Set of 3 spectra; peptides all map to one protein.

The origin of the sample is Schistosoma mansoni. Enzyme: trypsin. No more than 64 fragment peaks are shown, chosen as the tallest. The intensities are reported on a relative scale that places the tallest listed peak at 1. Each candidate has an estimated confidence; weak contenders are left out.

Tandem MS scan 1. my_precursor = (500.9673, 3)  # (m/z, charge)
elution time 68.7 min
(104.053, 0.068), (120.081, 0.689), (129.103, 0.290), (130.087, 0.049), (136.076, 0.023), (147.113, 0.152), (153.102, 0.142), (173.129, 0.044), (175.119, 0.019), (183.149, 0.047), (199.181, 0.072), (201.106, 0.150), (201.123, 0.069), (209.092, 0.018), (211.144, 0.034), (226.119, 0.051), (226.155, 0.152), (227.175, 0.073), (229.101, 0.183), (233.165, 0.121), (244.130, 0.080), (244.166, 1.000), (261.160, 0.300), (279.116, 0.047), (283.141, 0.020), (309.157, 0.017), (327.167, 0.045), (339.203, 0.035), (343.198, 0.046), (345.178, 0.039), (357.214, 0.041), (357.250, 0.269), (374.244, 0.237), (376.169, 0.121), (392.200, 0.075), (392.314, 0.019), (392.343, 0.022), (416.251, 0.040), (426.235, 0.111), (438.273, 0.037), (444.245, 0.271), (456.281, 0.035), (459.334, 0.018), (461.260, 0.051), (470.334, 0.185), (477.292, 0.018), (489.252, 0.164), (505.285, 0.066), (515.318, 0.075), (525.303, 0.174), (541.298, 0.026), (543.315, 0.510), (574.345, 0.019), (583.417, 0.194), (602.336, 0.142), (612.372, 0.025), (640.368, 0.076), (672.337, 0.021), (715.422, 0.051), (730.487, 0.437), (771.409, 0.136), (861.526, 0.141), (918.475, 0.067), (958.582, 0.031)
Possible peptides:
- DKTVVPMFLILPK 0.99
Fragment ions:
(104.053, 0.068) M immonium, (120.081, 0.689) F immonium, (129.103, 0.290) y(1)-H2O, (130.087, 0.049) y(1)-NH3, (136.076, 0.023) none, (147.113, 0.152) y(1), (153.102, 0.142) none, (173.129, 0.044) internal TV-CO, (175.119, 0.019) none, (183.149, 0.047) internal LP-CO, (199.181, 0.072) internal LI-CO, (201.106, 0.150) internal PM-CO, (201.123, 0.069) internal TV, (209.092, 0.018) none, (211.144, 0.034) internal LP, (226.119, 0.051) b(2)-H2O, (226.155, 0.152) y(2)-H2O, (227.175, 0.073) internal LI, (229.101, 0.183) internal PM, (233.165, 0.121) internal FL-CO, (244.130, 0.080) b(2), (244.166, 1.000) y(2), (261.160, 0.300) internal FL, (279.116, 0.047) internal MF, (283.141, 0.020) none, (309.157, 0.017) none, (327.167, 0.045) b(3)-H2O, (339.203, 0.035) none, (343.198, 0.046) none, (345.178, 0.039) b(3), (357.214, 0.041) none, (357.250, 0.269) y(3), (374.244, 0.237) internal FLI, (376.169, 0.121) internal PMF, (392.200, 0.075) internal MFL, (392.314, 0.019) none, (392.343, 0.022) none, (416.251, 0.040) a(4), (426.235, 0.111) b(4)-H2O, (438.273, 0.037) none, (444.245, 0.271) b(4), (456.281, 0.035) none, (459.334, 0.018) none, (461.260, 0.051) none, (470.334, 0.185) y(4), (477.292, 0.018) none, (489.252, 0.164) internal PMFL, (505.285, 0.066) internal MFLI, (515.318, 0.075) a(5), (525.303, 0.174) b(5)-H2O, (541.298, 0.026) none, (543.315, 0.510) b(5), (574.345, 0.019) none, (583.417, 0.194) y(5), (602.336, 0.142) internal PMFLI, (612.372, 0.025) a(6), (640.368, 0.076) b(6), (672.337, 0.021) none, (715.422, 0.051) internal PMFLIL, (730.487, 0.437) y(6), (771.409, 0.136) b(7), (861.526, 0.141) y(7), (918.475, 0.067) b(8), (958.582, 0.031) y(8)

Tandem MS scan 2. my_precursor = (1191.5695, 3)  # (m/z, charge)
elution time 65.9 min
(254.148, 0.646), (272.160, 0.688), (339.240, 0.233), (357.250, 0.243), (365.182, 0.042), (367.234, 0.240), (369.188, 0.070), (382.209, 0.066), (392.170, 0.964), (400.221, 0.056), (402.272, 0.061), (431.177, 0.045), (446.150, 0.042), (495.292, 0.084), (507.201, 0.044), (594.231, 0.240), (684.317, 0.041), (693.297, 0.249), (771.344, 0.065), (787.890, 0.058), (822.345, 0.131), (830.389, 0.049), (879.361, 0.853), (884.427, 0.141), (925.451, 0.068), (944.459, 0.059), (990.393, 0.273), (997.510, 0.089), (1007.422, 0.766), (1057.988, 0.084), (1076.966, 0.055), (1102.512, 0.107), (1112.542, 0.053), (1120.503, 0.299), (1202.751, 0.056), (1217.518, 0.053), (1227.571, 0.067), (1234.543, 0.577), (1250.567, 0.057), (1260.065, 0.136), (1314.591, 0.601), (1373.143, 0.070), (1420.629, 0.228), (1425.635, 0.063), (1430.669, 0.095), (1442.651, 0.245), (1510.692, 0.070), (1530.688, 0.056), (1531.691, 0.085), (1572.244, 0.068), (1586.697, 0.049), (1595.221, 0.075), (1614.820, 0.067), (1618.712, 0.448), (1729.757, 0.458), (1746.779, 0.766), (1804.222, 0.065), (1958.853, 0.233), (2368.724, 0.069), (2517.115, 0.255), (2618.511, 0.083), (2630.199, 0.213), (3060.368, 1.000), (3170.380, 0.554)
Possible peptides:
- LGTLQSDDILC[Carbamidomethyl]LERPDQPTWNIQGEVSDC[Carbamidomethyl]GR 0.90
Fragment ions:
(254.148, 0.646) b(3)-H2O, (272.160, 0.688) b(3), (339.240, 0.233) none, (357.250, 0.243) none, (365.182, 0.042) none, (367.234, 0.240) b(4)-H2O, (369.188, 0.070) internal RPD, (382.209, 0.066) none, (392.170, 0.964) y(3), (400.221, 0.056) internal GTLQ, (402.272, 0.061) none, (431.177, 0.045) y(8)-H2O^2+, (446.150, 0.042) internal QSDD, (495.292, 0.084) b(5)-H2O, (507.201, 0.044) y(4), (594.231, 0.240) y(5), (684.317, 0.041) none, (693.297, 0.249) y(6), (771.344, 0.065) none, (787.890, 0.058) none, (822.345, 0.131) y(7), (830.389, 0.049) b(8), (879.361, 0.853) y(8), (884.427, 0.141) none, (925.451, 0.068) b(9)-H2O, (944.459, 0.059) none, (990.393, 0.273) y(9)-NH3, (997.510, 0.089) none, (1007.422, 0.766) y(9), (1057.988, 0.084) y(18)^2+, (1076.966, 0.055) none, (1102.512, 0.107) none, (1112.542, 0.053) none, (1120.503, 0.299) y(10), (1202.751, 0.056) none, (1217.518, 0.053) y(11)-NH3, (1227.571, 0.067) none, (1234.543, 0.577) y(11), (1250.567, 0.057) y(21)-NH3^2+, (1260.065, 0.136) none, (1314.591, 0.601) none, (1373.143, 0.070) none, (1420.629, 0.228) y(12), (1425.635, 0.063) none, (1430.669, 0.095) none, (1442.651, 0.245) none, (1510.692, 0.070) none, (1530.688, 0.056) y(26)^2+, (1531.691, 0.085) none, (1572.244, 0.068) none, (1586.697, 0.049) none, (1595.221, 0.075) none, (1614.820, 0.067) b(14), (1618.712, 0.448) y(14), (1729.757, 0.458) y(15)-NH3, (1746.779, 0.766) y(15), (1804.222, 0.065) none, (1958.853, 0.233) y(17), (2368.724, 0.069) none, (2517.115, 0.255) y(21), (2618.511, 0.083) none, (2630.199, 0.213) y(22), (3060.368, 1.000) y(26), (3170.380, 0.554) none

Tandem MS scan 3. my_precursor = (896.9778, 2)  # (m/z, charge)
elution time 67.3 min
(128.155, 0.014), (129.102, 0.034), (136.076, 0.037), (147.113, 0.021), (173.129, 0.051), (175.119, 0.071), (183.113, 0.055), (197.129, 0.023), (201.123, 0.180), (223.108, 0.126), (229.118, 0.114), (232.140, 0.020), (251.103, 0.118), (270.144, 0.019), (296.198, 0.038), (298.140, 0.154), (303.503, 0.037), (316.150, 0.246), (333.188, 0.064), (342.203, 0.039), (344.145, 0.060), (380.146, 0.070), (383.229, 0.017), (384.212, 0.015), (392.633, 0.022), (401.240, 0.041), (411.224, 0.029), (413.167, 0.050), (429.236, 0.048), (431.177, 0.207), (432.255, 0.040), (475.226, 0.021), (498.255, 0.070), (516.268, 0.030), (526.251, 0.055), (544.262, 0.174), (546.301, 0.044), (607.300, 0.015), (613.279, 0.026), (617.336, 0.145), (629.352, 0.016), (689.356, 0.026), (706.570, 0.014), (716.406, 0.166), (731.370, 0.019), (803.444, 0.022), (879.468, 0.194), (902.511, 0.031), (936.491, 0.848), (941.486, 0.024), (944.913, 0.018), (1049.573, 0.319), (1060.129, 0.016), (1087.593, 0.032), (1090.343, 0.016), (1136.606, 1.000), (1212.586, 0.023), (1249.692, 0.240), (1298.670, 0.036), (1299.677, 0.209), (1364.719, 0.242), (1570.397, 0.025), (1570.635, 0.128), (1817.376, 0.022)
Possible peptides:
- ISDIDISLGYVANVTGR 0.99
Fragment ions:
(128.155, 0.014) none, (129.102, 0.034) none, (136.076, 0.037) Y immonium, (147.113, 0.021) none, (173.129, 0.051) a(2), (175.119, 0.071) y(1), (183.113, 0.055) b(2)-H2O, (197.129, 0.023) none, (201.123, 0.180) b(2), (223.108, 0.126) none, (229.118, 0.114) internal DI, (232.140, 0.020) y(2), (251.103, 0.118) none, (270.144, 0.019) none, (296.198, 0.038) none, (298.140, 0.154) b(3)-H2O, (303.503, 0.037) none, (316.150, 0.246) b(3), (333.188, 0.064) y(3), (342.203, 0.039) internal IDI, (344.145, 0.060) internal DID, (380.146, 0.070) none, (383.229, 0.017) none, (384.212, 0.015) none, (392.633, 0.022) none, (401.240, 0.041) a(4), (411.224, 0.029) b(4)-H2O, (413.167, 0.050) none, (429.236, 0.048) b(4), (431.177, 0.207) internal SDID, (432.255, 0.040) y(4), (475.226, 0.021) none, (498.255, 0.070) none, (516.268, 0.030) a(5), (526.251, 0.055) b(5)-H2O, (544.262, 0.174) b(5), (546.301, 0.044) y(5), (607.300, 0.015) none, (613.279, 0.026) none, (617.336, 0.145) y(6), (629.352, 0.016) none, (689.356, 0.026) none, (706.570, 0.014) none, (716.406, 0.166) y(7), (731.370, 0.019) none, (803.444, 0.022) none, (879.468, 0.194) y(8), (902.511, 0.031) none, (936.491, 0.848) y(9), (941.486, 0.024) none, (944.913, 0.018) none, (1049.573, 0.319) y(10), (1060.129, 0.016) none, (1087.593, 0.032) none, (1090.343, 0.016) none, (1136.606, 1.000) y(11), (1212.586, 0.023) none, (1249.692, 0.240) y(12), (1298.670, 0.036) none, (1299.677, 0.209) none, (1364.719, 0.242) y(13), (1570.397, 0.025) none, (1570.635, 0.128) none, (1817.376, 0.022) none

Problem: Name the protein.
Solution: Prolyl endopeptidase (W8GKU3).

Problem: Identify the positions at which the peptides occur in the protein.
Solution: LGTLQSDDILCLERPDQPTWNIQGEVSDCGR (217-247), ISDIDISLGYVANVTGR (374-390), DKTVVPMFLILPK (448-460).

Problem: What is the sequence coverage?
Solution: The coverage comes to 61 of 712 residues, or 9%.